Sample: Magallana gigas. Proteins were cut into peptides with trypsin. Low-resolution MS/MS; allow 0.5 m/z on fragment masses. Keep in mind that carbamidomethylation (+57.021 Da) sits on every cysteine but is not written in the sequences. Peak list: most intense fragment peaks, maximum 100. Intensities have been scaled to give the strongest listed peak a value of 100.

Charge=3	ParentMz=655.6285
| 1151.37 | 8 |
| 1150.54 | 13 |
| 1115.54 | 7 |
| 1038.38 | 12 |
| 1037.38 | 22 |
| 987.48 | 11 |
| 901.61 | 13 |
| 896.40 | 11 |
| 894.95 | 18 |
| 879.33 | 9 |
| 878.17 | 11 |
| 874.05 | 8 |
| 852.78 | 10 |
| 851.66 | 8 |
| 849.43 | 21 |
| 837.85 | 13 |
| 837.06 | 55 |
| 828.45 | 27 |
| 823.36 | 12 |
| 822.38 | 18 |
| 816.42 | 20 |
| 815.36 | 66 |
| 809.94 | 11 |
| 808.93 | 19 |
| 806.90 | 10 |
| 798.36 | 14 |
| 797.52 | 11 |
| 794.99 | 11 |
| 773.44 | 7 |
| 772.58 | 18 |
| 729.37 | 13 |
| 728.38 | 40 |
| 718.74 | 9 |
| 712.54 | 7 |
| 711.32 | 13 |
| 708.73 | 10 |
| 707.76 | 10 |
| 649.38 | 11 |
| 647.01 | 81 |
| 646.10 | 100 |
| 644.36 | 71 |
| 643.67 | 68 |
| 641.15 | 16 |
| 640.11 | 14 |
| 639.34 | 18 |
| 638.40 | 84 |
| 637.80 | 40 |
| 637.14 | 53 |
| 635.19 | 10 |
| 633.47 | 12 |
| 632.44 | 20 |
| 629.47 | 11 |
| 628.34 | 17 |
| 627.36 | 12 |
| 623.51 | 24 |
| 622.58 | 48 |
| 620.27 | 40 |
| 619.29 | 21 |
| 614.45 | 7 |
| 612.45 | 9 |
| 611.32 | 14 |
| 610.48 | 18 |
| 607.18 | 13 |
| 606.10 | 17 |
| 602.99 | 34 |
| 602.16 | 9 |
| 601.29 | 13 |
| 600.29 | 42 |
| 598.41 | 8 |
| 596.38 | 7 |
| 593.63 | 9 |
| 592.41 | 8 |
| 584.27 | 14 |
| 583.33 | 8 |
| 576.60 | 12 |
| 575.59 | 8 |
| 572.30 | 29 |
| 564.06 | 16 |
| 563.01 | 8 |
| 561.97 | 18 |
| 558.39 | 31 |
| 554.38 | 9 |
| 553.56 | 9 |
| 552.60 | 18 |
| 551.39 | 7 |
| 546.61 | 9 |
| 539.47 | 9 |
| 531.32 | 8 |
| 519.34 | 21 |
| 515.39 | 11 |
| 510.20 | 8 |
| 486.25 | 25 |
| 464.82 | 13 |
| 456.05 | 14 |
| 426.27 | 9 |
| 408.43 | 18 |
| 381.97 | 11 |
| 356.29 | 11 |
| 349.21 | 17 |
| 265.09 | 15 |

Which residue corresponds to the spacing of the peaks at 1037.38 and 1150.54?
The difference is 113.16, which corresponds to leucine or isoleucine (L/I), residue mass 113.08.

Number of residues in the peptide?
It contains 16 residues.

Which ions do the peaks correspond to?
y3 (349.21); y4 (486.25); y5 (600.29); y6 (728.38); y7 (815.36); y8^2+ (464.82); y10^2+ (572.30); y12^2+ (707.76); y13^2+ (772.58); y14^2+ (837.06); y14^3+ (558.39); y15^2+ (901.61); b4 (551.39); b6 (822.38); b8 (1037.38); b8^2+ (519.34); b9 (1150.54); b10^2+ (619.29); b13^2+ (808.93); y6-NH3 (711.32); y7-NH3 (798.36); b8-H2O^2+ (510.20); a2 (265.09); y5 isotope (601.29); y6 isotope (729.37); y7 isotope (816.42); b8 isotope (1038.38); b9 isotope (1151.37)

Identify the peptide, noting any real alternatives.
YEEERDTNLSQNHSSR [very high, 99%]

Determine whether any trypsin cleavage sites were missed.
Missed cleavage count: 1; located after R5.

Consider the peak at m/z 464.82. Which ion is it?
The signal at m/z 464.82 is annotated y8^2+: the last 8 residues (LSQNHSSR), charge 2+.

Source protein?
Mitochondrial fission factor (A0A8W8NQF9), residues 152 to 167 (shared; other genes: 3).